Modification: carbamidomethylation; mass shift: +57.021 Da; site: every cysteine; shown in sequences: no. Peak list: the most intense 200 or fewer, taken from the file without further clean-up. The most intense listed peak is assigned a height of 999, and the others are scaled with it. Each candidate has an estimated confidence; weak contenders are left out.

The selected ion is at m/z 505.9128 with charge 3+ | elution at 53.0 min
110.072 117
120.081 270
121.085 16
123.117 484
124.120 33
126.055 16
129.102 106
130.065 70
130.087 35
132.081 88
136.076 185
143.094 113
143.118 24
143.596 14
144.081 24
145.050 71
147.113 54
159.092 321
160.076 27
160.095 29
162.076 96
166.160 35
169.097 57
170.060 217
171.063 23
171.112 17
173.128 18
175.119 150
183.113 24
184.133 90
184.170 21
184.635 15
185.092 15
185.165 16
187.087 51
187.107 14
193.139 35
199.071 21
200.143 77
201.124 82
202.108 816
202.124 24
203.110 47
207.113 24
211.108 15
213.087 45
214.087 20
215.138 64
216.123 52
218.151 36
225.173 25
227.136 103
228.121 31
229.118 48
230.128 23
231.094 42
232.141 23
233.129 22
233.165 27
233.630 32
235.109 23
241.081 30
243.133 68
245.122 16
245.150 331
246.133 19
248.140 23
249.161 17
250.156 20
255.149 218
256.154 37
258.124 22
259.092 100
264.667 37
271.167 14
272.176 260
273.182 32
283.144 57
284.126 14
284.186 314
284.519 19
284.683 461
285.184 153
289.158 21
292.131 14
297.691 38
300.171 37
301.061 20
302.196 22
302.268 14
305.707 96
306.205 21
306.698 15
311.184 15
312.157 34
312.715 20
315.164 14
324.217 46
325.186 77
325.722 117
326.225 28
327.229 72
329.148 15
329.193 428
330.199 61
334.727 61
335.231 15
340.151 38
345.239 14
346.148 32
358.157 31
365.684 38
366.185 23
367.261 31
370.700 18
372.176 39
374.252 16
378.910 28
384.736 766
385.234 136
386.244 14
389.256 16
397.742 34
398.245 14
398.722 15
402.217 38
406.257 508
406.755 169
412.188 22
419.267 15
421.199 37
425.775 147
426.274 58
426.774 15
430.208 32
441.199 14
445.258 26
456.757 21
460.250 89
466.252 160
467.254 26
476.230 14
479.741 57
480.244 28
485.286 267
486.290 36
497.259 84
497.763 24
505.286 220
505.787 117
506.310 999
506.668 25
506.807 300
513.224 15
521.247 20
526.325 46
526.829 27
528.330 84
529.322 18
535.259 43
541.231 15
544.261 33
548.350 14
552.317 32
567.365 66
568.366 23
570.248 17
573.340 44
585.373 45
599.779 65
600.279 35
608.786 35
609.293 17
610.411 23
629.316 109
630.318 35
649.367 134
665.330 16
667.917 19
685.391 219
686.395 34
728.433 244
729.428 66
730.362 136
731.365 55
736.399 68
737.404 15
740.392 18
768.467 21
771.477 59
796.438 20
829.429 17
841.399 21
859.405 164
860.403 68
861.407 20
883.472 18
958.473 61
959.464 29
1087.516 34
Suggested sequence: WLEEVETYHPGR (secure, 99%)
Elemental formula: C69H98N18O21
Monoisotopic mass: 1514.7154 Da
Mass error: +0.8 ppm
Matched intensity: 20%
Cleavages seen: 11 of 11
Source protein: Rab18, RAB family GTPase (Rab18, D7G245)
Location: 106-117
Organism: Ectocarpus siliculosus
Precursor neutral mass: 1514.717 Da
Residues the ladder does not order: none
Peak identities:
175.119 → y(1)
232.141 → y(2)
329.193 → y(3)
466.252 → y(4)
233.630 → y(4)++
629.316 → y(5)
315.164 → y(5)++
730.362 → y(6)
365.684 → y(6)++
859.405 → y(7)
430.208 → y(7)++
958.473 → y(8)
479.741 → y(8)++
1087.516 → y(9)
544.261 → y(9)++
608.786 → y(10)++
665.330 → y(11)++
300.171 → b(2)
311.184 → y(3)-H2O
841.399 → y(7)-H2O
421.199 → y(7)-H2O++
535.259 → y(9)-H2O++
599.779 → y(10)-H2O++
272.176 → a(2)
372.176 → int LEE
110.072 → imm. H
136.076 → imm. Y
159.092 → imm. W
160.095 → imm. W iso1
273.182 → a(2) iso1
330.199 → y(3) iso1
366.185 → y(6)++ iso1
467.254 → y(4) iso1
480.244 → y(8)++ iso1
600.279 → y(10)-H2O++ iso1
609.293 → y(10)++ iso1
630.318 → y(5) iso1
731.365 → y(6) iso1
860.403 → y(7) iso1
861.407 → y(7) iso2

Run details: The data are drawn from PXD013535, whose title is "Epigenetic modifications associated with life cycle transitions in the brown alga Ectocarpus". The sample was taken from Ectocarpus siliculosus. Recorded for this sample: strain: Ec32; material: histones from isolated nuclei; extract: acid-extracted histones, SDS-PAGE gel band, protease digest. Proteins were cut into peptides with trypsin. How were the spectra acquired? On Q Exactive HF-X, using HCD.